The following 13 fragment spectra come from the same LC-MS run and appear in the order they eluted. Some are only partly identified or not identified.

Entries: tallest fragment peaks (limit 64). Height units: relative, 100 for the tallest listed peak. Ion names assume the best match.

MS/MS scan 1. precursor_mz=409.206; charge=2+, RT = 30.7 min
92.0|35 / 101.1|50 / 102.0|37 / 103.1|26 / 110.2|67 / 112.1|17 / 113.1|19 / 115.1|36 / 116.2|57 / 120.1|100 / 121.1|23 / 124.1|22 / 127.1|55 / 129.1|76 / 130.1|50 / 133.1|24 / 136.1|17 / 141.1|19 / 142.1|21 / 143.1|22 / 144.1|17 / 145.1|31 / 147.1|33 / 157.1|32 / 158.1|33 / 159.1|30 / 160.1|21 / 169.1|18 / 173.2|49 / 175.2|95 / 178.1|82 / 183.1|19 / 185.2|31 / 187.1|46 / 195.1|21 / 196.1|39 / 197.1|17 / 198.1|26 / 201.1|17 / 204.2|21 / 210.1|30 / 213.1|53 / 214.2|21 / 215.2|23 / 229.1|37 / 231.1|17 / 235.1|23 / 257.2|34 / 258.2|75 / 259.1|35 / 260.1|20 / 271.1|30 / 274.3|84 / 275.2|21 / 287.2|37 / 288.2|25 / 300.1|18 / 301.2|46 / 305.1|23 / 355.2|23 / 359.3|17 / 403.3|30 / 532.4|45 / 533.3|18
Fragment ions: y1 (175.2), b2 (173.2), y1-H2O (157.1), a2 (145.1)
Putative peptide: DGDEILR
Posterior probability: 40%
Competing matches: DAVEEVR (20%)

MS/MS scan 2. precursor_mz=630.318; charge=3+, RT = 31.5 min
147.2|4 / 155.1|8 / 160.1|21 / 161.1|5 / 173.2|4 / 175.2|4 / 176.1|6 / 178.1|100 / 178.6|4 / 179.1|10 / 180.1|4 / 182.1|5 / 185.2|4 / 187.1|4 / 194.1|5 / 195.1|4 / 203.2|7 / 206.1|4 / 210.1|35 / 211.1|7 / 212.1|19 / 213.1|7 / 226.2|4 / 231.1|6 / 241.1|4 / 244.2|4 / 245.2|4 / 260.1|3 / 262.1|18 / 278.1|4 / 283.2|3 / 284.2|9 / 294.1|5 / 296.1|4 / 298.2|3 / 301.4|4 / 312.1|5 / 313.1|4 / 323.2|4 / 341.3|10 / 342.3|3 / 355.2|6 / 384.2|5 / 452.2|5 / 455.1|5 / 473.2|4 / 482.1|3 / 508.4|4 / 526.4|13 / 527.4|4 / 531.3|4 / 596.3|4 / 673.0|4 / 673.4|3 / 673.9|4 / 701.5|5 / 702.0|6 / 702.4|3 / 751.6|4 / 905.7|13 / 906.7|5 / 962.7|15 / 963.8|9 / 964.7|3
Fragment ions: y1 (147.2), y2 (244.2), y3 (301.4), y6 (526.4), y8 (751.6), y10 (905.7), y11 (962.7), y15(2+) (673.0), y16(2+) (701.5), y3-NH3 (284.2), b3-H2O (212.1), b4-H2O (341.3), y10 isotope (906.7), y11 isotope (963.8)
Putative peptide: GATEEGPGEVGPGPKPGAGPK
Posterior probability: 99%

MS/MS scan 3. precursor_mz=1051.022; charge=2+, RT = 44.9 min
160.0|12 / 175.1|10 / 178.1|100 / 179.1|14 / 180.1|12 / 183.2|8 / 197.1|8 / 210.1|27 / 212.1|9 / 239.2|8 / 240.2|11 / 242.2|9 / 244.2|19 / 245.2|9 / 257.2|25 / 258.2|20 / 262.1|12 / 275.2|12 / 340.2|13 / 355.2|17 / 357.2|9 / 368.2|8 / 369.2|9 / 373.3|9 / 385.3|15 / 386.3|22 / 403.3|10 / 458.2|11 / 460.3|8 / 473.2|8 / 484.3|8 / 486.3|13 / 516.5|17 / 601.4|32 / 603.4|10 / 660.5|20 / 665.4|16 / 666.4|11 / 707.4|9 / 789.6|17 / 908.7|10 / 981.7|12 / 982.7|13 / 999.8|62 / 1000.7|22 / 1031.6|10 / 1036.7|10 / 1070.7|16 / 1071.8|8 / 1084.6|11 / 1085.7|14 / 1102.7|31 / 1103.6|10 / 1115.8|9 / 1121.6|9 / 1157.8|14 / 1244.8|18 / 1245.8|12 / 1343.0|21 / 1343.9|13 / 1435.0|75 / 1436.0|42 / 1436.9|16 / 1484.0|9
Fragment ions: y2 (275.2), y3 (403.3), y4 (516.5), y5 (603.4), y6 (660.5), y7 (789.6), y9 (999.8), y10 (1070.7), y11 (1157.8), y12 (1244.8), b2 (244.2), b3 (373.3), b4 (486.3), b5 (601.4), b9 (1031.6), b10 (1102.7), y2-H2O (257.2), y3-H2O (385.3), y9-NH3 (982.7), b3-H2O (355.2), b10-H2O (1084.6), b10-NH3 (1085.7), y9 isotope (1000.7), y10 isotope (1071.8), b10 isotope (1103.6), y12 isotope (1245.8)
Putative peptide: KDEIDQQSSAPLEGSLQQK
Posterior probability: 99%

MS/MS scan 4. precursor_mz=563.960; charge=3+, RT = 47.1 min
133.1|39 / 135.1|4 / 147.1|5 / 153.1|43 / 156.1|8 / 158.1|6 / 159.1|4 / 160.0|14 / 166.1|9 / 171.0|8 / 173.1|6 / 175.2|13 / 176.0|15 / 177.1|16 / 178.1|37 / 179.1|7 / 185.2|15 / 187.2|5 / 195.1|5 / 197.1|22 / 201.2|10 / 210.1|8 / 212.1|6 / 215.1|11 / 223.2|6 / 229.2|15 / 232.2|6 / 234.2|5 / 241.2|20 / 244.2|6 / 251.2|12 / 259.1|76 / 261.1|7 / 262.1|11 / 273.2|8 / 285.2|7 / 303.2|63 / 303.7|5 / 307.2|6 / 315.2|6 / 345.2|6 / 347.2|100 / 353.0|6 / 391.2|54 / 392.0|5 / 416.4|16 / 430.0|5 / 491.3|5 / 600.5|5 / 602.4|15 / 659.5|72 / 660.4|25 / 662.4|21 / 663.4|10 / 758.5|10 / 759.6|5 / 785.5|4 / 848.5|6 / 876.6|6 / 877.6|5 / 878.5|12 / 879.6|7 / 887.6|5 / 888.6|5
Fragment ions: none made
Putative peptide: no peptide assigned

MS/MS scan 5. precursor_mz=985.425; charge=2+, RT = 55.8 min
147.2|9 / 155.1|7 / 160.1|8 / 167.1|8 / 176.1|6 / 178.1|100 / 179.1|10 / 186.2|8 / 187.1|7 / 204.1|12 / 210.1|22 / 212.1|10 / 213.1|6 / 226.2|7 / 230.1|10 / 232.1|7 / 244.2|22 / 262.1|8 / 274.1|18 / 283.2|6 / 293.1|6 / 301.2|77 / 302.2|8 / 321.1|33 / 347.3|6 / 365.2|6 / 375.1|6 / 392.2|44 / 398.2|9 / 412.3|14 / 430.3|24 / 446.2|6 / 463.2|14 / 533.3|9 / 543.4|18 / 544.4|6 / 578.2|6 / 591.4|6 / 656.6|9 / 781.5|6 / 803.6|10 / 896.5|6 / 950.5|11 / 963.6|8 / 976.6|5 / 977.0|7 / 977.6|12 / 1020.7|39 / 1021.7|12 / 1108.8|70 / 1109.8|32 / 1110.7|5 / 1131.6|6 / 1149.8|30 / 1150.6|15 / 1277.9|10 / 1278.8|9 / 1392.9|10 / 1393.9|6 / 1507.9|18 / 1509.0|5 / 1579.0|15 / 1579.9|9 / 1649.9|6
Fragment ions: y1 (147.2), y2 (244.2), y3 (301.2), y4 (430.3), y5 (543.4), y6 (656.6), y7 (803.6), y8 (963.6), y9 (1020.7), y10 (1149.8), y11 (1277.9), y12 (1392.9), y13 (1507.9), y14 (1579.0), y15 (1649.9), b2 (321.1), b3 (392.2), b4 (463.2), b5 (578.2), b8 (950.5), y2-H2O (226.2), y3-H2O (283.2), y4-H2O (412.3), y10-H2O (1131.6), y16-H2O(2+) (896.5), b4-NH3 (446.2), a2 (293.1), precursor-H2O(2+) (976.6), y5 isotope (544.4), y9 isotope (1021.7), y10 isotope (1150.6), y11 isotope (1278.8), y12 isotope (1393.9), y13 isotope (1509.0), y14 isotope (1579.9)
Putative peptide: C(cam)C(cam)AADDKEGC(cam)FLLEGPK
Posterior probability: 99%

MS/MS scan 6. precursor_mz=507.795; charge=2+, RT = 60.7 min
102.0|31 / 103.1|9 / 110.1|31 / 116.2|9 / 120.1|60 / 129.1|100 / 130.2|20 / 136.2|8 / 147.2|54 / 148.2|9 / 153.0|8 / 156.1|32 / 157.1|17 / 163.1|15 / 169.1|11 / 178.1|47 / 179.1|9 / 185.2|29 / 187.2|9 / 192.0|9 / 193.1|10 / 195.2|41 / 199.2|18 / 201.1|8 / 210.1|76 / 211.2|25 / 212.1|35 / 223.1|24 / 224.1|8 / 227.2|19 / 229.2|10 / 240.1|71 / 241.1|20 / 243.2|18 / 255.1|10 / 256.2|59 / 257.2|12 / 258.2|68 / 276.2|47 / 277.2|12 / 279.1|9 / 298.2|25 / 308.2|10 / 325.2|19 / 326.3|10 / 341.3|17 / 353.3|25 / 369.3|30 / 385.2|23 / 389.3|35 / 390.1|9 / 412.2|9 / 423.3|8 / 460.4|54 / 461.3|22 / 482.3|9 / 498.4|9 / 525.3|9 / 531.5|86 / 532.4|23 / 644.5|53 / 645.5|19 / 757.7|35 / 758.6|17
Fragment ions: y1 (147.2), y2 (276.2), y3 (389.3), y4 (460.4), y5 (531.5), y6 (644.5), y7 (757.7), b2 (258.2), y1-H2O (129.1), b2-H2O (240.1), b3-H2O (353.3), y3 isotope (390.1), y4 isotope (461.3), y5 isotope (532.4), y6 isotope (645.5), y7 isotope (758.6)
Putative peptide: QEILAALEK
Posterior probability: 60%
Competing matches: EQILAALEK (30%)

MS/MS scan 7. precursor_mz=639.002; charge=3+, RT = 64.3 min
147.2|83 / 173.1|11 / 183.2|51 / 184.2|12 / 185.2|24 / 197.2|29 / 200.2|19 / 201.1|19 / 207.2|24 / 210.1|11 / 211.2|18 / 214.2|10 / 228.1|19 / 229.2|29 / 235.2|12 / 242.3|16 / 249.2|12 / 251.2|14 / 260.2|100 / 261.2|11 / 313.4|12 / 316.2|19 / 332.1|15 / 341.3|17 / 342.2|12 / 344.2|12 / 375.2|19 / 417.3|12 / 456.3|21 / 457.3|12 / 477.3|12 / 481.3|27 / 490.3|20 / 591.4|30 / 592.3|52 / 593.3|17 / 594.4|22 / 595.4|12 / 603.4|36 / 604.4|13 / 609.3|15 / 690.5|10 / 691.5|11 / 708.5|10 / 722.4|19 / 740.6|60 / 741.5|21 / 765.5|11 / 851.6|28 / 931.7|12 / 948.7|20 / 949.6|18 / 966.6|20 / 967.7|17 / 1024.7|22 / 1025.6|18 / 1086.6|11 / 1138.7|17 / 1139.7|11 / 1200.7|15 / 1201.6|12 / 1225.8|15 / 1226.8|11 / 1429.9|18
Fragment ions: y1 (147.2), y2 (260.2), y3 (375.2), y4 (490.3), y5 (603.4), y6 (740.6), y9 (1024.7), y10 (1138.7), y11 (1225.8), b2 (228.1), b3 (341.3), b4 (456.3), b6 (690.5), b9 (948.7), y2-H2O (242.3), y6-H2O (722.4), y7-NH3 (851.6), b2-NH3 (211.2), a2 (200.2), a3 (313.4), y5 isotope (604.4), y6 isotope (741.5), y9 isotope (1025.6), y10 isotope (1139.7), y11 isotope (1226.8)
Putative peptide: KVLDSFSNGVQHLDDLK
Posterior probability: 99%

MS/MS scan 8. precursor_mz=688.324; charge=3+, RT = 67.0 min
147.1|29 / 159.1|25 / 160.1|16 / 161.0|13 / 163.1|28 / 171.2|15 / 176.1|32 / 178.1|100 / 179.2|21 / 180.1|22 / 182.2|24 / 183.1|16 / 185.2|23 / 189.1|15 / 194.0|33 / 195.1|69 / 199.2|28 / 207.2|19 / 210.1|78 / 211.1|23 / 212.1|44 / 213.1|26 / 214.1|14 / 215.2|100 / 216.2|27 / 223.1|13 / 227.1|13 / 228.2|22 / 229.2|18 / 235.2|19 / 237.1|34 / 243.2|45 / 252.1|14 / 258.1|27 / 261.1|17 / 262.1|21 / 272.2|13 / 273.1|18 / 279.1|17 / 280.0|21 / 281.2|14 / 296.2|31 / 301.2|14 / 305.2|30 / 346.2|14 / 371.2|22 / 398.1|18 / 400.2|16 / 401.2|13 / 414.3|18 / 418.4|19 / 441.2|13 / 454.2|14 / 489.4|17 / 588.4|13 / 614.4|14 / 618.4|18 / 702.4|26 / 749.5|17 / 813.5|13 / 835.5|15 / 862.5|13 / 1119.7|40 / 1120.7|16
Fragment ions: y1 (147.1), y3 (305.2), y4 (418.4), y5 (489.4), y6 (618.4), y7 (749.5), y8 (862.5), y10 (1119.7), b2 (243.2), b4-H2O (441.2), b5-H2O (588.4), a2 (215.2), y10 isotope (1120.7)
Putative peptide: LEESFSHNPC(cam)LMEAISAK
Posterior probability: 99%

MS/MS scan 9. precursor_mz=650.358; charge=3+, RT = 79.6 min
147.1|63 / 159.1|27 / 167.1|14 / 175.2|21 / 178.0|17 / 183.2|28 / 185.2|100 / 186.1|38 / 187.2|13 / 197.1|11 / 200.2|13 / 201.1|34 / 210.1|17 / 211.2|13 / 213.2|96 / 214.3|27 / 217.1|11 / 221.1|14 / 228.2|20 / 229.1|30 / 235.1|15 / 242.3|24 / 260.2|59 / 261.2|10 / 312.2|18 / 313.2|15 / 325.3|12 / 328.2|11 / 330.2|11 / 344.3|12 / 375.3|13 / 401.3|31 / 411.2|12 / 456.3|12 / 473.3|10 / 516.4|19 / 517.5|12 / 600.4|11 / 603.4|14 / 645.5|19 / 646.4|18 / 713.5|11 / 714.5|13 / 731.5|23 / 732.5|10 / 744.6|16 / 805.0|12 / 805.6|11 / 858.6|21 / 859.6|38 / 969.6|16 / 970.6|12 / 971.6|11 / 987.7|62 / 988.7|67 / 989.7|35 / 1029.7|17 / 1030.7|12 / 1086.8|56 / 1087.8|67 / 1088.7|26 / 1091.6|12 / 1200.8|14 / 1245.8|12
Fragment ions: y1 (147.1), y2 (260.2), y3 (375.3), y5 (603.4), y6 (731.5), y7 (859.6), y9 (1029.7), y11 (1245.8), y14(2+) (805.0), b2 (228.2), b4 (456.3), y4-NH3 (473.3), b2-H2O (210.1), a2 (200.2), y6 isotope (732.5), y9 isotope (1030.7)
Putative peptide: KVLDTFSEGLKQLDDLK
Posterior probability: 99%

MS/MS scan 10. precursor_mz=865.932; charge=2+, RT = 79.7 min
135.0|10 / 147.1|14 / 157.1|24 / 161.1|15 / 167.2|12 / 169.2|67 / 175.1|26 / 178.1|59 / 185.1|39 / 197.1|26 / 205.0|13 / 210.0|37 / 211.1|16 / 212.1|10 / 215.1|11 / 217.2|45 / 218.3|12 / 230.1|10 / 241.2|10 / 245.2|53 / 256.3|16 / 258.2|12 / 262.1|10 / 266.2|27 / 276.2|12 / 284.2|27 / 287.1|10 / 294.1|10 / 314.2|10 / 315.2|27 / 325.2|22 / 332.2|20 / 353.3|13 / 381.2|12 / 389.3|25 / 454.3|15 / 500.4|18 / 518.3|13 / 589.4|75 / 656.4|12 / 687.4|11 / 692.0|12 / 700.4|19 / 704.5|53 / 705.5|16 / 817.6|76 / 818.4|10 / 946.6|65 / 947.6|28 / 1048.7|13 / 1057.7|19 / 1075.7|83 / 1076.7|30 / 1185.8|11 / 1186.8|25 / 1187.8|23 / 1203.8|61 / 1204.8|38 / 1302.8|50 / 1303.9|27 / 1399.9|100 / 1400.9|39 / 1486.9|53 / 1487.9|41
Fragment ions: y1 (175.1), y2 (276.2), y3 (389.3), y4 (518.3), y5 (589.4), y6 (704.5), y7 (817.6), y8 (946.6), y9 (1075.7), y10 (1203.8), y11 (1302.8), y12 (1399.9), y12(2+) (700.4), y13 (1486.9), b2 (245.2), b3 (332.2), b6 (656.4), y1-H2O (157.1), y6-NH3 (687.4), y9-H2O (1057.7), y10-NH3 (1186.8), b3-H2O (314.2), a2 (217.2), a5 or y4-H2O (500.4), y6 isotope (705.5), y7 isotope (818.4), y8 isotope (947.6), y9 isotope (1076.7), y10-NH3 isotope (1187.8), y10 isotope (1204.8), y11 isotope (1303.9), y12 isotope (1400.9), y13 isotope (1487.9)
Putative peptide: FPSPVQEEIDAELTR
Posterior probability: 99%

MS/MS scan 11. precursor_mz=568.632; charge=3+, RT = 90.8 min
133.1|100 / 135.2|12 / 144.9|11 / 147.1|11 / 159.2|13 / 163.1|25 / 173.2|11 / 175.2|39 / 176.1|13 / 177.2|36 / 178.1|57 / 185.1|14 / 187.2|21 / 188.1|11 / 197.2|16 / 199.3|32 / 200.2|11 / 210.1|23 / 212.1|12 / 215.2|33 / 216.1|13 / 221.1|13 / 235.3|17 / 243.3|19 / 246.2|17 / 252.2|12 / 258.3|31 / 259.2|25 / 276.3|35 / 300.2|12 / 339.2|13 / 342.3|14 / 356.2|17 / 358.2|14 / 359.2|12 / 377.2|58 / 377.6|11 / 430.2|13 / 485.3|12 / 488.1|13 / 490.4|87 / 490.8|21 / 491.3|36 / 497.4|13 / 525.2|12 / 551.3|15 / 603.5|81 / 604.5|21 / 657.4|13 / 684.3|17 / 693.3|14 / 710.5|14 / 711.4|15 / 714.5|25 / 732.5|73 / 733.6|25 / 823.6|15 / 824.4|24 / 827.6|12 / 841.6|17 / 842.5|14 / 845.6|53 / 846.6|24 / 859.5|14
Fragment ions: y1 (175.2), y2 (276.3), y3 (377.2), y4 (490.4), y5 (603.5), y6 (732.5), y7 (845.6), b2 (159.2), b9 (859.5), b9(2+) (430.2), b11(2+) (551.3), y2-H2O (258.3), y6-H2O (714.5), y7-H2O (827.6), y5 isotope (604.5), y6 isotope (733.6), y7 isotope (846.6)
Putative peptide: GTGTNEDALIEILTTR
Posterior probability: 99%

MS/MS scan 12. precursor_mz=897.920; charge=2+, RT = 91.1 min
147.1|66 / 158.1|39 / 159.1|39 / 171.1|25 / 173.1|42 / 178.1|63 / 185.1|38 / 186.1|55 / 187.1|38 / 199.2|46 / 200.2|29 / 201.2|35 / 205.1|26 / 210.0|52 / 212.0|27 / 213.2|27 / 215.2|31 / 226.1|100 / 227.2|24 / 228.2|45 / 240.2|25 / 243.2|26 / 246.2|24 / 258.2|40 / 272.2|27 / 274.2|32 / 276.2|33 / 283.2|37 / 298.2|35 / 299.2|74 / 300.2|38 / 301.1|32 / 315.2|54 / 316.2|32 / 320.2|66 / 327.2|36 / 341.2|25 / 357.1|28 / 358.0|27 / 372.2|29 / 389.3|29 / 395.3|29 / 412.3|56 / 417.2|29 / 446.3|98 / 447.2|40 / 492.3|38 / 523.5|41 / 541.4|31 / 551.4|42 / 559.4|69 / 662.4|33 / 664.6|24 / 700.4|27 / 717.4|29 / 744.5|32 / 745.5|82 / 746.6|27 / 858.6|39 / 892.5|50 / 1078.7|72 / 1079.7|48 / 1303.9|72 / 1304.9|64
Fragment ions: y1 (147.1), y2 (276.2), y3 (389.3), y4 (446.3), y5 (559.4), y6 (745.5), y7 (892.5), y9 (1078.7), y11 (1303.9), b2 (173.1), b3 (320.2), b5 (492.3), b7 (717.4), y3-NH3 (372.2), b7-NH3 (700.4), imm W (159.1), y4 isotope (447.2), y6 isotope (746.6), y9 isotope (1079.7), y11 isotope (1304.9)
Putative peptide: DGFGDPQGEFWLGLEK
Posterior probability: 99%

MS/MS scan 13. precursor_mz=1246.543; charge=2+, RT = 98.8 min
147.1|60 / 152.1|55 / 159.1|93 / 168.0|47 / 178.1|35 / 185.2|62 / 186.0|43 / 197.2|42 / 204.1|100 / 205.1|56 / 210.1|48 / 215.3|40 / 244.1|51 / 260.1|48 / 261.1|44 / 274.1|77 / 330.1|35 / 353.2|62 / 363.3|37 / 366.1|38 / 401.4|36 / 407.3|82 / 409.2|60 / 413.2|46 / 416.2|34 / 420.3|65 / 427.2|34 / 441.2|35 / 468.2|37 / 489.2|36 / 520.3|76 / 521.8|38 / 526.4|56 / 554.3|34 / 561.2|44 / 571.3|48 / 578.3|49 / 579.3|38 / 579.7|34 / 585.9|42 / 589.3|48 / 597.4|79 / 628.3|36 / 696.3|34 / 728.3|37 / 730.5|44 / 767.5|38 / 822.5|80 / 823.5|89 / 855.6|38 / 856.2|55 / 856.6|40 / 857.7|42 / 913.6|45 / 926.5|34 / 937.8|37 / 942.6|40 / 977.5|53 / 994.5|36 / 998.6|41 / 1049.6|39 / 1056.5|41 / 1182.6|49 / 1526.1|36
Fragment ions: y1 (147.1), y2 (260.1), y3 (407.3), y4 (520.3), y7 (822.5), b4 (420.3), imm W (159.1)
Putative peptide: C(cam)SDGWGFDATTLDEDGNMLFLK
Posterior probability: 90%

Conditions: The protease here was trypsin. Method used for fragmentation: HCD. Fragment tolerance: 0.5 m/z.